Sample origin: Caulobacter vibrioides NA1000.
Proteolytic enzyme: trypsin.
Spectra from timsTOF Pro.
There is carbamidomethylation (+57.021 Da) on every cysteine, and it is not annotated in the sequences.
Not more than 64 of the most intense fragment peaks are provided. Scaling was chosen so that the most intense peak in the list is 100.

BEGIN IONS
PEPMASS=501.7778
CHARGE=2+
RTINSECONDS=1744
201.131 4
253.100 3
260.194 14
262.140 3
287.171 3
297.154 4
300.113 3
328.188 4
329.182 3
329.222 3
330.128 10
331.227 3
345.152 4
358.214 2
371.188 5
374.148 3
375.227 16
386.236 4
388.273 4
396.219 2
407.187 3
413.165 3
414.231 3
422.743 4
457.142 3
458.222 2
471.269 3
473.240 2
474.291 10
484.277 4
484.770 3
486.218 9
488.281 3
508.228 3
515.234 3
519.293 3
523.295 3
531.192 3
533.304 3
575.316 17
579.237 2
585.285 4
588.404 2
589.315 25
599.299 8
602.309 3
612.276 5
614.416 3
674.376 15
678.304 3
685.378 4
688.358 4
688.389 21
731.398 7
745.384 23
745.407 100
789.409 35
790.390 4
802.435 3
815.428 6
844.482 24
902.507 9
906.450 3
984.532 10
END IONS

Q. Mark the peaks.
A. 260.194 = y2, 375.227 = y3, 474.291 = y4, 589.315 = y5, 688.389 = y6, 745.407 = y7, 844.482 = y8, 422.743 = y8++, 414.231 = b5, 297.154 = b4-H2O, 396.219 = b5-H2O, 386.236 = a5, 328.188 = internal VDL, 330.128 = internal DVD, 371.188 = internal VGVD

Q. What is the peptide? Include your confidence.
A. GTVGVDVDLK
ID confidence: very strong
Alternatives: none close

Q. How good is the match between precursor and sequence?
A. The calculated m/z comes out at 501.7769, for an error of +1.7 ppm.

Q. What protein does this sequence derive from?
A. Endoribonuclease L-PSP (CCNA_02241, A0A0H3CA66), residues 53 to 62.

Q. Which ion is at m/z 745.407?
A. You are looking at y7 at m/z 745.407, which corresponds to the last 7 residues (GVDVDLK), charge 1+.

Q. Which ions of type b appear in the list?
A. b5.